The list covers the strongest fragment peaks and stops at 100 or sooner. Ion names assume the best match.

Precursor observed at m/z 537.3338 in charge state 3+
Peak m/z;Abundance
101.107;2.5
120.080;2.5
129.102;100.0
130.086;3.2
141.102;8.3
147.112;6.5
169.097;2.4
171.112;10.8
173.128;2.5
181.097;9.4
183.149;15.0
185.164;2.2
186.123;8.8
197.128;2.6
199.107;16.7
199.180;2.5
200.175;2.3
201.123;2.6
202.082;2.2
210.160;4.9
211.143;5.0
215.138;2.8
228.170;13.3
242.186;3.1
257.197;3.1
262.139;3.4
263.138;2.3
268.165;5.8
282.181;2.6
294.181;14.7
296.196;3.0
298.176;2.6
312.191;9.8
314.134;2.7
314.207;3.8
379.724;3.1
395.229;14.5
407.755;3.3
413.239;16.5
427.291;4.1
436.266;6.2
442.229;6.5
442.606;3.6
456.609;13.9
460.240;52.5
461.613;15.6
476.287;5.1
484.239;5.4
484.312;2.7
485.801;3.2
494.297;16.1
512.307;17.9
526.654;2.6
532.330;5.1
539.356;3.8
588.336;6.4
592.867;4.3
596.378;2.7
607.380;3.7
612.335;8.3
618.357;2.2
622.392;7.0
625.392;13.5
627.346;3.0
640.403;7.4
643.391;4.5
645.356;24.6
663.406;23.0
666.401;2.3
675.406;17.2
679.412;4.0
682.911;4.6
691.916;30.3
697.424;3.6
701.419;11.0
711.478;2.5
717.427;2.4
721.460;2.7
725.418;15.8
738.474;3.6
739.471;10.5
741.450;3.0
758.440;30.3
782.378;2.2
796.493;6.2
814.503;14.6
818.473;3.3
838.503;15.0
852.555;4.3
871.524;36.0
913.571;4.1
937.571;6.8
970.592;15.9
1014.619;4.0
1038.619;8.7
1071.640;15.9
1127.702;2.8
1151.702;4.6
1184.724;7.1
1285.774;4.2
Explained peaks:
y1 +K: 147.11
y2 +D: 262.14
y4 +PT: 460.24
y5 +K[Carbamidomethyl]: 645.36
y6 +I: 758.44
y6^2+: 379.72
y7 +I: 871.52
y7^2+: 436.27
y8 +V: 970.59
y8^2+: 485.80
y9 +T: 1071.64
y10 +L: 1184.72
y10^2+: 592.87
y11 +T: 1285.77
y11^2+: 643.39
y12^2+ +P: 691.92
y12^3+: 461.61
y13^2+ +V: 741.45
b2 +KV: 228.17
b5 +PTL: 539.36
b6 +T: 640.40
b7 +V: 739.47
b8 +I: 852.56
y1-H2O: 129.10
y1-NH3: 130.09
y4-H2O: 442.23
y5-H2O: 627.35
y12-H2O^2+: 682.91
b2-H2O: 210.16
b2-NH3: 211.14
b6-H2O: 622.39
b6-NH3^2+: 312.19
b7-H2O: 721.46
a1: 101.11
a2: 200.18
a7: 711.48
internal-LTV-H2O: 296.20
internal-VPT: 298.18
internal-PTD: 314.13
internal-LTV: 314.21
internal-PTLT: 413.24
internal-LTVI: 427.29
internal-PTLTV: 512.31
internal-PTLTVI: 625.39
Leading candidate: KVPTLTVIIK[Carbamidomethyl]PTDK
Reliability: 0.75

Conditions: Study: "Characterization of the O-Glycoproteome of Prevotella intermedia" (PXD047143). The analysed material came from Prevotella intermedia ATCC 25611 = DSM 20706. Sample details: strain: ATCC 25611. Cleaved with trypsin. Tandem mass spectra were obtained on Orbitrap Fusion Lumos.